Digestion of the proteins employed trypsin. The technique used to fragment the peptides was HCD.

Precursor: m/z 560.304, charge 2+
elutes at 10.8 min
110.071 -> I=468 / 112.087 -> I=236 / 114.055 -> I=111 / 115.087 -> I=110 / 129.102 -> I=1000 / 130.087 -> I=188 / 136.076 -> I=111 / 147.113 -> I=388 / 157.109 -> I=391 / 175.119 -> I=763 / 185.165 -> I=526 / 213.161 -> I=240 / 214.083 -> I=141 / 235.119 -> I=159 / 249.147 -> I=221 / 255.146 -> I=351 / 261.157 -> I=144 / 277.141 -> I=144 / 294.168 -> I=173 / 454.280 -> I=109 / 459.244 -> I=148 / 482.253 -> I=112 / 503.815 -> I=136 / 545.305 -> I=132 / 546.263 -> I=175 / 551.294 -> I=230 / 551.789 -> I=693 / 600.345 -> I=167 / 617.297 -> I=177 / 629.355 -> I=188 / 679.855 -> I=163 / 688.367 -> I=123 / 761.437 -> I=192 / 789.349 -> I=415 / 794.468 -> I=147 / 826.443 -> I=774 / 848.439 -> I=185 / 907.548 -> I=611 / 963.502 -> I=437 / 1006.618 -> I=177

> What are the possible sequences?
#1 RHPELAGSPR (99%)

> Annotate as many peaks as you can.
y1 = 175.119; y6 = 600.345; y8 = 826.443; y9 = 963.502; y9(2+) = 482.253; b2 = 294.168; b8 = 848.439; y1-H2O = 157.109; y2-NH3 = 255.146; b2-NH3 = 277.141; precursor-NH3(2+) = 551.789; immonium H = 110.071; immonium R-NH3 = 112.087